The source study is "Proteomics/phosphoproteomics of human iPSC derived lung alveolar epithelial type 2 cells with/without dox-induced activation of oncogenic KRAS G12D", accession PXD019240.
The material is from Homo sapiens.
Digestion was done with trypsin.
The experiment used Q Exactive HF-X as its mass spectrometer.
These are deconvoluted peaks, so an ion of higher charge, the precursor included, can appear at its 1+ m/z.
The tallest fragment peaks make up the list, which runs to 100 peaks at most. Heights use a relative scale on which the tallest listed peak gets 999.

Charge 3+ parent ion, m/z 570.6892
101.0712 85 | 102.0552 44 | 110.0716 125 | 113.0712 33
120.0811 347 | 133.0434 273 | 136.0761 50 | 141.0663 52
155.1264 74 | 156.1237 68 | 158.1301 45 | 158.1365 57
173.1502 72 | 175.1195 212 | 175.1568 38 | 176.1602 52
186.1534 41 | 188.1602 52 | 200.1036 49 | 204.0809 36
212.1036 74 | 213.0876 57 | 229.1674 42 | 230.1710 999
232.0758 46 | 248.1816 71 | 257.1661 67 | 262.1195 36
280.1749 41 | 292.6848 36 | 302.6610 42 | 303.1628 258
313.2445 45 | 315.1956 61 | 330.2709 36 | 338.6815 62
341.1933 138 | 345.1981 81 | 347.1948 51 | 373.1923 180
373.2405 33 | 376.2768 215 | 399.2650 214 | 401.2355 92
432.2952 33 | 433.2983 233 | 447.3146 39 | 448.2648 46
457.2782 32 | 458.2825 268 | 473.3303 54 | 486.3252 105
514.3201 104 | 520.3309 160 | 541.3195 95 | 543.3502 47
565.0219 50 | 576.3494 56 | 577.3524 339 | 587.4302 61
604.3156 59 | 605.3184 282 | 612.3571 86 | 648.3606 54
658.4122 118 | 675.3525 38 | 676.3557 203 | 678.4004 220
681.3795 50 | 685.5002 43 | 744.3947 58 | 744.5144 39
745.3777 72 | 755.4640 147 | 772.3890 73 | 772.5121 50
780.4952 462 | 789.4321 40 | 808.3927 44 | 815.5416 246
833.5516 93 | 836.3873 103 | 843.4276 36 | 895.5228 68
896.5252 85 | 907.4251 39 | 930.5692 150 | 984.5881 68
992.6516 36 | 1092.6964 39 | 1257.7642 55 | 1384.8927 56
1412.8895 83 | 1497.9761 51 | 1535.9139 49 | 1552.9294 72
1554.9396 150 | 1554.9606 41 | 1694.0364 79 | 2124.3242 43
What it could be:
1) (tmt)-K(tmt)LDDTK(tmt)FR - highly likely
Molecular formula: C69[13C]12H135N16[15N]3O20; Theoretical neutral mass: 1709.0444 Da; Precursor mass error: +0.8 ppm; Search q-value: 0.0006; Protein match: Serine/arginine-rich splicing factor 9 (SRSF9, Q13242); Location: 164-171; Organism: Homo sapiens; Measured neutral mass: 1709.046 Da
What each peak is:
* 230.1710 = intact tag
* 780.4952 = y4
* 120.0811 = imm. F
* 815.5416 = b3
* 399.2650 = b3-H2O^2+
* 175.1195 = y1
* 930.5692 = b4
* 895.5228 = y5
* 587.4302 = b1
* 448.2648 = y5^2+
* 457.2782 = b4-NH3^2+